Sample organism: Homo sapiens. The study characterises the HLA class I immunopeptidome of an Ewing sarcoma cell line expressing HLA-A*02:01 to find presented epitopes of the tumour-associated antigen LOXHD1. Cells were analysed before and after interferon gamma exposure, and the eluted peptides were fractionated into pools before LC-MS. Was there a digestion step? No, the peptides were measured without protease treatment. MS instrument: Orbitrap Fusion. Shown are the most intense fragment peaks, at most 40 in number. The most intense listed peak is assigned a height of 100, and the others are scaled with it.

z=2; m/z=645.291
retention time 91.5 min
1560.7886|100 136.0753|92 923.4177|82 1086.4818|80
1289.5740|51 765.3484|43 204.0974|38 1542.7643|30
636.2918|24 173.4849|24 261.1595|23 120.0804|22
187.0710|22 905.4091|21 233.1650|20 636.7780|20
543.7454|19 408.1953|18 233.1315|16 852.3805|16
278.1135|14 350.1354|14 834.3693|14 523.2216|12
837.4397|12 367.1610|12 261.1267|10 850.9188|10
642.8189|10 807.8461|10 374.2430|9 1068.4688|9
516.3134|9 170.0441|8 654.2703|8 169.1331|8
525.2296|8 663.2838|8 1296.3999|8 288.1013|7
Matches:
  M[+15.9949]LFDLESAYNA (prob. 99%)
PTMs: oxidation on M1
Elemental formula: C57H84N12O20S
Theoretical neutral mass: 1288.5646 Da
Share of listed intensity explained: 69%
Cleavages seen: 8 of 10
Organism: Homo sapiens
Residues whose order the peaks leave open: M1-L2, N10-A11
Ion assignments:
| m/z | ion |
|---|---|
| 136.0753 | imm. Y |
| 923.4177 | b8 |
| 1086.4818 | b9 |
| 1289.5740 | prec |
| 765.3484 | b6 |
| 204.0974 | y2 |
| 261.1595 | int(LF) |
| 120.0804 | imm. F |
| 187.0710 | y2-NH3 |
| 905.4091 | b8-H2O |
| 233.1650 | int(LF-CO) |
| 636.7780 | prec-NH3++ |
| 408.1953 | b3 |
| 233.1315 | a2 |
| 852.3805 | b7 |
| 278.1135 | int(YN) |
| 350.1354 | y3-NH3 |
| 834.3693 | b7-H2O |
| 523.2216 | b4 |
| 367.1610 | y3 |
| 261.1267 | b2 |
| 1068.4688 | b9-H2O |
| 654.2703 | y6 |
| 525.2296 | y5 |